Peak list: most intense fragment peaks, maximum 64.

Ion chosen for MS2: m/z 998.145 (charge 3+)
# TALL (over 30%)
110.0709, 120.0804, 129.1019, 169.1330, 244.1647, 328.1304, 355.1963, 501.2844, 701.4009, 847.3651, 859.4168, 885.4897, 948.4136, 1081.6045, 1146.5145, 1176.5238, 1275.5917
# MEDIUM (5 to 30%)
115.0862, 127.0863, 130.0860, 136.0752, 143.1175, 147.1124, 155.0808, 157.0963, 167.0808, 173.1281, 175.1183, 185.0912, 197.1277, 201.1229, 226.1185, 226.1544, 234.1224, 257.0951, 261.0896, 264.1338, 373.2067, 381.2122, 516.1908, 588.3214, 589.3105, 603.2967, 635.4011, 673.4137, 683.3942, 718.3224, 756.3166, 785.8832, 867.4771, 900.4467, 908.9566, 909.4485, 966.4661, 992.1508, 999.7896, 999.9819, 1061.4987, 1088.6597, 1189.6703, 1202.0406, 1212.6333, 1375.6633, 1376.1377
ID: KAMGISIPSPVMEN[Deamidated]NFVDLTEDTEEPK
Assignment confidence: about even
Competing matches: KAMGISIPSPVMENN[Deamidated]FVDLTEDTEEPK - less likely
Localization is not certain.
Source protein: Bromodomain-containing protein 7 (BRD7, Q9NPI1)
Position in protein: 613-639
Observed mass: 2991.413 Da
Matched peaks, assuming the first:
immonium F: 120.0804
y1-18: 129.1019
y1-17: 130.0860
y1: 147.1124
PS-28 internal: 157.0963
PS-18 internal: 167.0808
PV-28 internal: 169.1330
IS-28 internal: 173.1281
PS internal: 185.0912
PV internal: 197.1277
IS internal: 201.1229
y2-18: 226.1544
y2: 244.1647
ME internal: 261.0896
y3-18: 355.1963
y3: 373.2067
PSPV internal: 381.2122
b5: 501.2844
b6: 588.3214
y5: 603.2967
b7-18: 683.3942
b7: 701.4009
y6: 718.3224
b15^2: 785.8832
y7: 847.3651
b16^2: 859.4168
b9-18: 867.4771
b9: 885.4897
b17^2: 908.9566
y8: 948.4136
b18^2: 966.4661
y9: 1061.4987
b11: 1081.6045
y20^2: 1146.5145
y10: 1176.5238
y11: 1275.5917

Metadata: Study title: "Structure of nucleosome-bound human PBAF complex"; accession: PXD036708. In terms of species, the sample is from Homo sapiens. Recorded for this sample: strain: Expi293F; material: purified recombinant PBAF complex bound to acetylated nucleosome; treatment: DSS cross-linking with ADP-BeF3. Protein digestion was performed with trypsin. Spectra were acquired by HCD fragmentation; the instrument was Q Exactive.